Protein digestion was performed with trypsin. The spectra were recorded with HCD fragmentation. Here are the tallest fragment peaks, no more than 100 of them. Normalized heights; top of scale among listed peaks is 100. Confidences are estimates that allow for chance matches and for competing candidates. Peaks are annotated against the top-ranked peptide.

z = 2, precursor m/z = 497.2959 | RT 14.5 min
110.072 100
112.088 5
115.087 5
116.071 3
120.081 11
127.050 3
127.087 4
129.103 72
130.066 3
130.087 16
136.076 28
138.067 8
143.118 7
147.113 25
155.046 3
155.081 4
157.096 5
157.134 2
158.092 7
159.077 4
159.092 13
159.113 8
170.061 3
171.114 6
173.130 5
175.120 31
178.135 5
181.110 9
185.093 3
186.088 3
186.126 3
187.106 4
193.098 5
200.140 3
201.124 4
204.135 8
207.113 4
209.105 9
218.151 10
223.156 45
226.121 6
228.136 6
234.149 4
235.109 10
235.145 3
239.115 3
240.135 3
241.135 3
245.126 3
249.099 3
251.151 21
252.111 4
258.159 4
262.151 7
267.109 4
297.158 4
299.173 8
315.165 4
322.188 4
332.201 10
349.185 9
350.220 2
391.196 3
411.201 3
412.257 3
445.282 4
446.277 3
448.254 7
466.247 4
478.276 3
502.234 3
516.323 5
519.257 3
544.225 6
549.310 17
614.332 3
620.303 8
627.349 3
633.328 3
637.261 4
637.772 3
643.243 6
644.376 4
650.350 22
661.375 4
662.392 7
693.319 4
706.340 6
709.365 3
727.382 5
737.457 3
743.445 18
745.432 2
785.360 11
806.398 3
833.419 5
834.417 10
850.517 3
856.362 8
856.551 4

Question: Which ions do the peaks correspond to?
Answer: [(110.072, "Imm-H"), (129.103, "y_1-H2O"), (130.087, "y_1-NH3"), (147.113, "y_1"), (200.140, "y_2-H2O"), (201.124, "y_2-NH3"), (218.151, "y_2"), (223.156, "a_2"), (251.151, "b_2"), (299.173, "internal-VQA"), (315.165, "y_3-NH3"), (350.220, "b_3"), (412.257, "internal-IVQA"), (445.282, "y_4"), (478.276, "b_4"), (627.349, "y_6-NH3"), (644.376, "y_6"), (743.445, "y_7")]

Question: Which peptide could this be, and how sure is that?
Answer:
1) HIVQALNAK	99%

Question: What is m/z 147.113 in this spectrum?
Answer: Assignment for m/z 147.113: y_1, i.e. the last residue (K), charge 1+.

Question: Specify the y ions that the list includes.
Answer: y1, y2, y4, y6 and y7.

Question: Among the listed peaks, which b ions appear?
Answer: b2, b3 and b4.

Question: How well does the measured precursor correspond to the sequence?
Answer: The calculated value is m/z 497.2956, and the resulting error is +0.5 ppm.